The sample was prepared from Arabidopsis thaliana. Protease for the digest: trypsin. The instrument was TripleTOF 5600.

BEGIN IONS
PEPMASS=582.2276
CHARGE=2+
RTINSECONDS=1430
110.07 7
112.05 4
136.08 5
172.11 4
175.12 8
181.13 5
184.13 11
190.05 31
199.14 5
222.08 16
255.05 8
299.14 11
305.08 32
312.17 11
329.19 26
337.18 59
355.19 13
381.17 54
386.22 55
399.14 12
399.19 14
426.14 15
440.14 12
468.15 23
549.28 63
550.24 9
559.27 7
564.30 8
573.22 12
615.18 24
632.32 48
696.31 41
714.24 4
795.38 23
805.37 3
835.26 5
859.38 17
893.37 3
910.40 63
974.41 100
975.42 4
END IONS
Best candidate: (+42.01)-M(+15.99)DYM(+15.99)YGPGR, probability 99%
Modified residues: acetylation on the N-terminus, oxidation on M1 and oxidation on M4
Monoisotopic mass: 1162.4423 Da
Intensity explained: 69%
Residues whose order the peaks leave open: P7-G8
Explained peaks: 175.12 is y1, 329.19 is y3, 386.22 is y4, 549.28 is y5, 696.31 is y6, 859.38 is y7, 974.41 is y8, 190.05 is b1, 305.08 is b2, 468.15 is b3, 615.18 is b4, 835.26 is b6, 312.17 is y3-NH3, 632.32 is y6-CH4SO, 795.38 is y7-CH4SO, 910.40 is y8-CH4SO, 714.24 is b5-CH4SO, 573.22 is p-H2O++, 426.14 is int(DYM(+15.99)), 136.08 is immonium Y